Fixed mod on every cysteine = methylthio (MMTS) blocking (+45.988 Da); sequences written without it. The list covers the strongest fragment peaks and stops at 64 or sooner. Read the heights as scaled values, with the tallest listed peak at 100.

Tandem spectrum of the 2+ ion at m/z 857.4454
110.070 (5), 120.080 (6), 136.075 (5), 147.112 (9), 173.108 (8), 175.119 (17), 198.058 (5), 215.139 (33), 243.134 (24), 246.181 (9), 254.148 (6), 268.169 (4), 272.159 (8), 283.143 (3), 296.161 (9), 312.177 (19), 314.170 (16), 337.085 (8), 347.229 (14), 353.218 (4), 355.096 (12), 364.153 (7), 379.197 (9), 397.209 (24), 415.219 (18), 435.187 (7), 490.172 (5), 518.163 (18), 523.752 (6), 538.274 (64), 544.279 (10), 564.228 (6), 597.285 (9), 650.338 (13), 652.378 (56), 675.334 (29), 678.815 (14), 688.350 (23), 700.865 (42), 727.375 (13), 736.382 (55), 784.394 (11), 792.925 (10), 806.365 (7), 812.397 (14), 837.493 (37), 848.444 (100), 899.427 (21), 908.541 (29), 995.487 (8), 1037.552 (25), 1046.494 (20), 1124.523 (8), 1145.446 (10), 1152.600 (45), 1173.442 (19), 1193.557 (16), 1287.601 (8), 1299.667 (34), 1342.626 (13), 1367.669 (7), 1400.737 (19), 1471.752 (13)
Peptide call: EIATFDEAGKPAHTVK - very high, 99%
Modifications: none
Calculated mass: 1712.8733 Da
Intensity explained: 63%
Protein: Cystatin domain-containing protein (HPBE_LOCUS12496, A0A183FVV0)
Taxon: Heligmosomoides polygyrus
Precursor neutral mass: 1712.876 Da
Identified fragments: 147.112 y1, 246.181 y2, 347.229 y3, 652.378 y6, 837.493 y8, 908.541 y9, 1152.600 y11, 1299.667 y12, 650.338 y12^2, 1400.737 y13, 700.865 y13^2, 1471.752 y14, 736.382 y14^2, 792.925 y15^2, 243.134 b2, 314.170 b3, 415.219 b4, 806.365 b7, 1367.669 b13, 784.394 b15^2, 727.375 y14-H2O^2, 296.161 b3-H2O, 397.209 b4-H2O, 544.279 b5-H2O, 675.334 b13-H2O^2, 215.139 a2, 848.444 precursor-H2O^2, 364.153 int(TFD), 435.187 int(ATFD), 110.070 imm(H), 120.080 imm(F)

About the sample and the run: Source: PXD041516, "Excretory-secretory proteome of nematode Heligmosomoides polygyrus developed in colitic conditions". Organism: Heligmosomoides polygyrus bakeri. Protein cleavage by trypsin. Source instrument: LTQ Orbitrap Elite.